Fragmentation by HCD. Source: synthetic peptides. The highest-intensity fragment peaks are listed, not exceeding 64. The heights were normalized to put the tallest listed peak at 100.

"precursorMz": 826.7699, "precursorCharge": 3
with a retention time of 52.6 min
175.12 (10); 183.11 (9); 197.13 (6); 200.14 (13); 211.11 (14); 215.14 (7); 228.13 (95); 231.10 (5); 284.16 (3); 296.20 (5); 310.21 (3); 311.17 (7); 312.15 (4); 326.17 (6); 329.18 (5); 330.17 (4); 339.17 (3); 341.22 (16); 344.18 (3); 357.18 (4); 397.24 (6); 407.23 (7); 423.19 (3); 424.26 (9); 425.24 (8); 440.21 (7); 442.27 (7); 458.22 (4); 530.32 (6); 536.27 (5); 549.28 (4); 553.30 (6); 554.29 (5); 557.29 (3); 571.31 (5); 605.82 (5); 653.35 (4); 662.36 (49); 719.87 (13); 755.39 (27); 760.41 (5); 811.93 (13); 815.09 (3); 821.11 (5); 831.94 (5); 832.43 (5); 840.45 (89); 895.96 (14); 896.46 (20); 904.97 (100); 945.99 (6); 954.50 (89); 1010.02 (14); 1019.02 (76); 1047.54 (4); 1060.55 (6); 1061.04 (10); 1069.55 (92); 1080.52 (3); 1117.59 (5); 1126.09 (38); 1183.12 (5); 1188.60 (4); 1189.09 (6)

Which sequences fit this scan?
LNLTEVEGLADLIHAETEAQRR (99%)

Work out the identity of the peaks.
175.12 y1 | 197.13 internal LT-H2O | 200.14 a2 | 211.11 b2-NH3 | 215.14 internal LT | 228.13 b2 | 231.10 internal TE | 311.17 internal NLT-H2O | 312.15 internal TEV-H2O | 326.17 internal LTE-H2O | 329.18 internal NLT | 330.17 internal TEV | 341.22 b3 | 344.18 internal LTE | 357.18 internal GLAD | 424.26 b4-H2O | 425.24 b4-NH3 | 442.27 b4 | 458.22 internal NLTE | 530.32 y4 | 549.28 y9++ | 553.30 b5-H2O | 571.31 b5 | 605.82 y10++ | 653.35 b6-NH3 | 662.36 y11++ | 719.87 y12++ | 755.39 y13++ | 760.41 y6 | 811.93 y14++ | 831.94 y15-NH3++ | 840.45 y15++ | 895.96 y16-H2O++ | 896.46 y16-H2O++ isotope | 904.97 y16++ | 945.99 y17-NH3++ | 954.50 y17++ | 1010.02 y18-H2O++ | 1019.02 y18++ | 1060.55 y19-H2O++ | 1061.04 y19-NH3++ | 1069.55 y19++ | 1080.52 y9-NH3 | 1126.09 y20++ | 1183.12 y21++

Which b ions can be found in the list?
b2, b3, b4 and b5.